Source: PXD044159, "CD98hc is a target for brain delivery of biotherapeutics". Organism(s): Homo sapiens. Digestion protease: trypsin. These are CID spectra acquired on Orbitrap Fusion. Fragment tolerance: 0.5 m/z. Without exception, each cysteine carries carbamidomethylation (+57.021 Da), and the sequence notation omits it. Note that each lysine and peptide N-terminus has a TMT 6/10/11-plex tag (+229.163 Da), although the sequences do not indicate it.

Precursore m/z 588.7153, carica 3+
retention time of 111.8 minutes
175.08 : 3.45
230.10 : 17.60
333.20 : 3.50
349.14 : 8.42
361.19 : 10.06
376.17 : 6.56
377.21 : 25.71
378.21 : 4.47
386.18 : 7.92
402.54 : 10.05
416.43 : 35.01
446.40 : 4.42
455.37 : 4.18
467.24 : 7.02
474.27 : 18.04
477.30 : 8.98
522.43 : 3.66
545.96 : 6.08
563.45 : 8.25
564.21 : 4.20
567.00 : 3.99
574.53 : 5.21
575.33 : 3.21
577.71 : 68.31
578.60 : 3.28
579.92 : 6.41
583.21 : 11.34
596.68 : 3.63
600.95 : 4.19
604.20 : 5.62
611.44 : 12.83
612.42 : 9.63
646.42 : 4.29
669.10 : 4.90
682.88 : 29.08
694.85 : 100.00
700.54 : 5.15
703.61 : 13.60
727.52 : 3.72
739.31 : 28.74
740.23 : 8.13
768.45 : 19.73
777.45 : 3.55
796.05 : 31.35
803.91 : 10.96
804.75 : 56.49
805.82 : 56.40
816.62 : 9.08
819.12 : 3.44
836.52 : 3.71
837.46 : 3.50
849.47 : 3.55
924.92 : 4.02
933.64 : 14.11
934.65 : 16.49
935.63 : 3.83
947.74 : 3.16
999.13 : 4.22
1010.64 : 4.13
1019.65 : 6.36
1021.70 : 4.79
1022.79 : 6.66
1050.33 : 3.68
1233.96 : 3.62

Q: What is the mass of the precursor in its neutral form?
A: 1763.124 Da, the result of (m/z minus 1.00728) times 3.

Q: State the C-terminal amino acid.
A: R, that is, arginine.

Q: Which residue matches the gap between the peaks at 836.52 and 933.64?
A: For a gap of 97.12, the match is proline (P), with residue mass 97.05.

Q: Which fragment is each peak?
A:
| m/z | ion |
|---|---|
| 175.08 | y1 +R |
| 611.44 | y5 |
| 836.52 | y7 +PQ |
| 933.64 | y8 +P |
| 467.24 | y8^2 |
| 694.85 | y10^2 +PK |
| 377.21 | b1 +F |
| 474.27 | b2 +P |
| 416.43 | b3^2 +K |
| 577.71 | b6^2 +PPQ |
| 682.88 | b8^2 +PI |
| 349.14 | a1 |
| 739.31 | b9^2 or y6 |
| 378.21 | b1 13C |

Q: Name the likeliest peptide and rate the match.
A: FPKPPQPIILR
Match confidence: firm
Alternatives: -

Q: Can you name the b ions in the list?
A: b1, b2, b3, b6 and b8.

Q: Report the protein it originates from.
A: Laminin subunit alpha-5 (LAMA5, O15230), residues 1225 to 1235.

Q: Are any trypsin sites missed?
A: None present.

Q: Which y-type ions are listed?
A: y1, y5, y7, y8 and y10.